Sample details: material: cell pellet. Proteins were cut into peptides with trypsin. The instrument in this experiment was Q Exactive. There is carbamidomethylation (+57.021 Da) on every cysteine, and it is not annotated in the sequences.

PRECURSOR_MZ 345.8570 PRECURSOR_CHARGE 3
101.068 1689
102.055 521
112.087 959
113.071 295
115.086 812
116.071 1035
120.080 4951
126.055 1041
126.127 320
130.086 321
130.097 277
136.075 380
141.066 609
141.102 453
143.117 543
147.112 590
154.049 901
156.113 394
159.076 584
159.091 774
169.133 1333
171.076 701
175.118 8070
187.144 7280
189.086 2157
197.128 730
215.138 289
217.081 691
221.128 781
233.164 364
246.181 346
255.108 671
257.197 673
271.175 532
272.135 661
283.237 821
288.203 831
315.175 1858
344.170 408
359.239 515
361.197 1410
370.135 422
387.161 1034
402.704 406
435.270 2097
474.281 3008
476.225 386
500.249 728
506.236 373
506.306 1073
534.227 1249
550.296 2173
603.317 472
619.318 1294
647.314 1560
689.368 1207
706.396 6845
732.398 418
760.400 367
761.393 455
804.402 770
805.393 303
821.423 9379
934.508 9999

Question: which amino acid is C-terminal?
R (arginine).

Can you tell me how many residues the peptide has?
8 residues in total.

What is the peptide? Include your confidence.
TLDRDFIR (confidence 0.99)

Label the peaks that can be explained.
R-NH3 immonium 112.087
F immonium 120.080
y1 175.118
a2 187.144
b2-H2O 197.128
b2 215.138
y2-NH3 271.175
int(DR) 272.135
y2 288.203
int(DRD) 387.161
y6-NH3^2 402.704
y3 435.270
int(DRDF) 534.227
y4 550.296
y5-NH3 689.368
y5 706.396
y6-NH3 804.402
y6 821.423
y7 934.508